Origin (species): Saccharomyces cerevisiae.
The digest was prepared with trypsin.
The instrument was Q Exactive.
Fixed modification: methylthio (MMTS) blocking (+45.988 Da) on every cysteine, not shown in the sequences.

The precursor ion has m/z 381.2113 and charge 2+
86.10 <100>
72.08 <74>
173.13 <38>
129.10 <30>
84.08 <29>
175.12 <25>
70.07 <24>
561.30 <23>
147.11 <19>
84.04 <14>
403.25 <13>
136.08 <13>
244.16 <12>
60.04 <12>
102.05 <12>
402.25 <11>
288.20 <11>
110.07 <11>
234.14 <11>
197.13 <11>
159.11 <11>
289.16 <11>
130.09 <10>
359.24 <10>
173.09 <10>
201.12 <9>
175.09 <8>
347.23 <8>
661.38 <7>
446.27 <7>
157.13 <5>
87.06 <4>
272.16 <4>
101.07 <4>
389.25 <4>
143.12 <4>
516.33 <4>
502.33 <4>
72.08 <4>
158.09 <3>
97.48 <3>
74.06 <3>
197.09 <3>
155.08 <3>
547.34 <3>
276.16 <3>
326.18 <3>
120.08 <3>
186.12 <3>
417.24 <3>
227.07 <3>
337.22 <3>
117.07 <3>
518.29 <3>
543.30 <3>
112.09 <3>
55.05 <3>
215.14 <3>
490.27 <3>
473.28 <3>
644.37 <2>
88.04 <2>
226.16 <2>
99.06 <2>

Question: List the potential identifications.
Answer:
#1 SLDSAIR - 98%

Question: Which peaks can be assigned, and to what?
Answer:
60.04,a1
86.10,imm. L/I
88.04,imm. D
112.09,imm. R-NH3
158.09,y1-NH3
173.13,a2
175.12,y1
201.12,b2
288.20,y2
359.24,y3
446.27,y4
561.30,y5

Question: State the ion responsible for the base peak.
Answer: Ion imm. L/I is the peak at m/z 86.10: the immonium ion of leucine or isoleucine.